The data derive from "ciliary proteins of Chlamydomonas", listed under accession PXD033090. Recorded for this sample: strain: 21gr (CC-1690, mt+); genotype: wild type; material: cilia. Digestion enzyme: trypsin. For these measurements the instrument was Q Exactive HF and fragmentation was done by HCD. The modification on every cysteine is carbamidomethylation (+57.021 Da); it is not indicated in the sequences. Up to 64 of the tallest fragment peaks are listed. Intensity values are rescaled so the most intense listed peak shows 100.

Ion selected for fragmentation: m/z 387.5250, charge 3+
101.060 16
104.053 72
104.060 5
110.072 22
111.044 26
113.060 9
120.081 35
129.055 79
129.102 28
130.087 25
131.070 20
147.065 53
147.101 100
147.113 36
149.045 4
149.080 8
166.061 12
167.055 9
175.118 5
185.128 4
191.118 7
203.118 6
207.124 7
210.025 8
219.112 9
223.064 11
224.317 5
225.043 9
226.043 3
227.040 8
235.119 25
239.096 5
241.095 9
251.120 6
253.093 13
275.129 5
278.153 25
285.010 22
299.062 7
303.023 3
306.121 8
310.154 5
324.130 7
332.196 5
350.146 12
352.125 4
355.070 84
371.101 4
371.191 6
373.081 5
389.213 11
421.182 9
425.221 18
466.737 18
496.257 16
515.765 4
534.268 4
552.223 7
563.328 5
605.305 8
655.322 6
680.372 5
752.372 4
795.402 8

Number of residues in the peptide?
A total of 10 residues.

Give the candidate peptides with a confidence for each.
1. MPHDALAFMK (firm, 99%)

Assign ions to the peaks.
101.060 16 unknown
104.053 72 imm M
104.060 5 unknown
110.072 22 imm H
111.044 26 unknown
113.060 9 unknown
120.081 35 imm F
129.055 79 unknown
129.102 28 y1-H2O
130.087 25 y1-NH3
131.070 20 unknown
147.065 53 unknown
147.101 100 unknown
147.113 36 y1
149.045 4 unknown
149.080 8 unknown
166.061 12 unknown
167.055 9 unknown
175.118 5 unknown
185.128 4 unknown
191.118 7 unknown
203.118 6 unknown
207.124 7 unknown
210.025 8 unknown
219.112 9 unknown
223.064 11 unknown
224.317 5 unknown
225.043 9 unknown
226.043 3 unknown
227.040 8 unknown
235.119 25 unknown
239.096 5 unknown
241.095 9 b4++
251.120 6 unknown
253.093 13 unknown
275.129 5 unknown
278.153 25 y2
285.010 22 unknown
299.062 7 unknown
303.023 3 unknown
306.121 8 unknown
310.154 5 unknown
324.130 7 internal HDA
332.196 5 internal LAF
350.146 12 internal PHD
352.125 4 unknown
355.070 84 unknown
371.101 4 unknown
371.191 6 internal DALA
373.081 5 unknown
389.213 11 unknown
421.182 9 internal PHDA
425.221 18 y3
466.737 18 y8++
496.257 16 y4
515.765 4 unknown
534.268 4 internal PHDAL
552.223 7 b5
563.328 5 unknown
605.305 8 internal PHDALA
655.322 6 unknown
680.372 5 y6
752.372 4 unknown
795.402 8 y7

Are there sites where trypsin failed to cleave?
The peptide contains none.